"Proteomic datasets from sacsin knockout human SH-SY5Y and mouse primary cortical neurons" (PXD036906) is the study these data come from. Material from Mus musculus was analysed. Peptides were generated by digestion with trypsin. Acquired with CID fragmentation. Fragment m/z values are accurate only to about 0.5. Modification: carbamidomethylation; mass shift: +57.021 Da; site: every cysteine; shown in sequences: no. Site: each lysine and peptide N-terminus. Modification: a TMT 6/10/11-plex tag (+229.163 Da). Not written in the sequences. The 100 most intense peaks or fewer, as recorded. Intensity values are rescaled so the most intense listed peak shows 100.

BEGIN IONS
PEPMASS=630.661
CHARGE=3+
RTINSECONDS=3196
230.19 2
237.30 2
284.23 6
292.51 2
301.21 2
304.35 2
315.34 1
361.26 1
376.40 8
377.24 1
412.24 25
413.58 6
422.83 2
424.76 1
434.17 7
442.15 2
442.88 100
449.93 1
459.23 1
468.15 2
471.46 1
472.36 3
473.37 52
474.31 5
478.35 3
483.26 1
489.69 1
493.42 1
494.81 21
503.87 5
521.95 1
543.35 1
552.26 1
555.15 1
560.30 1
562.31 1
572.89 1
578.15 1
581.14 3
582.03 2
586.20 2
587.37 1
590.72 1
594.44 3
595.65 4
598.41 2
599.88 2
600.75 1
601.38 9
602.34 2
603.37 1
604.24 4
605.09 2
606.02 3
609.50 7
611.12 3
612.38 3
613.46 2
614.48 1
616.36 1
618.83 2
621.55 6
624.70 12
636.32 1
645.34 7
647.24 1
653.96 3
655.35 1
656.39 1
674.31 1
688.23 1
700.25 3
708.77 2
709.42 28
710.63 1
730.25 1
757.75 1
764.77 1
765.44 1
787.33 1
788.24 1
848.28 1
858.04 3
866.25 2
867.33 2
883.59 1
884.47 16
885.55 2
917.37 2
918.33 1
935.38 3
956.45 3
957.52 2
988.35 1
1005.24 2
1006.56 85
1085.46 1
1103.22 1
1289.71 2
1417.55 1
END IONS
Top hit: LESECSAPGEQPK
Est. probability: 99%
Share of listed intensity explained: 69%; Bonds covered: 7 of 12
Fragment ions: 376.40: y1; 473.37: y2; 601.38: y3; 301.21: y3(2+); 884.47: y6; 442.88: y6(2+); 478.35: y7(2+); 472.36: b2; 935.38: b6; 1006.56: b7; 503.87: b7(2+); 581.14: b9(2+); 1289.71: b10; 645.34: b10(2+); 709.42: b11(2+); 494.81: b7-18(2+); 624.70: parent-18(3+); 377.24: y1 iso1; 474.31: y2 iso1; 602.34: y3 iso1; 885.55: y6 iso1